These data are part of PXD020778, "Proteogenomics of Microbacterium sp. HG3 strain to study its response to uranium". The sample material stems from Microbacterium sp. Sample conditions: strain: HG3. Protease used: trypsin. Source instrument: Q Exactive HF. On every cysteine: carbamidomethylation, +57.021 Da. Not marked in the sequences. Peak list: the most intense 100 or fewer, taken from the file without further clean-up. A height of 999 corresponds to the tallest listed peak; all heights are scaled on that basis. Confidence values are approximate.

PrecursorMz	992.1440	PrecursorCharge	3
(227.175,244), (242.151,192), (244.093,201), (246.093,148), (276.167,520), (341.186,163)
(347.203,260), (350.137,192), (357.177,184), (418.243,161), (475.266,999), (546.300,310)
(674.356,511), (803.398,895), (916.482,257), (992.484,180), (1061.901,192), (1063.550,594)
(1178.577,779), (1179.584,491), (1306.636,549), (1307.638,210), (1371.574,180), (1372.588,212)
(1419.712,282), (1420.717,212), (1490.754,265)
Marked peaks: 276.167: y2 +TR, 347.203: y3 +A, 418.243: y4 +A, 475.266: y5 +G, 546.300: y6 +A, 674.356: y7 +Q, 803.398: y8 +E, 916.482: y9 +L, 1063.550: y10 +F, 1178.577: y11 +D, 1306.636: y12 +Q, 1419.712: y13 +L, 1490.754: y14 +A, 350.137: b3 +ADY, 1371.574: b13, 242.151: int LQ, 244.093: int QD, 357.177: int LQD, 1179.584: y11 isotope, 1307.638: y12 isotope, 1372.588: b13 isotope, 1420.717: y13 isotope
Match: ADYM(ox)GMLGTVMNALALQDFLEQAGAATR
Confidence in the match: possible, 55%
Other contenders: ADYMGMLGTVMNSLALQDFLEQAGAATR [unlikely, 35%]
More than one peptide fits the precursor and some of the fragments.
Precursor neutral mass: 2973.410 Da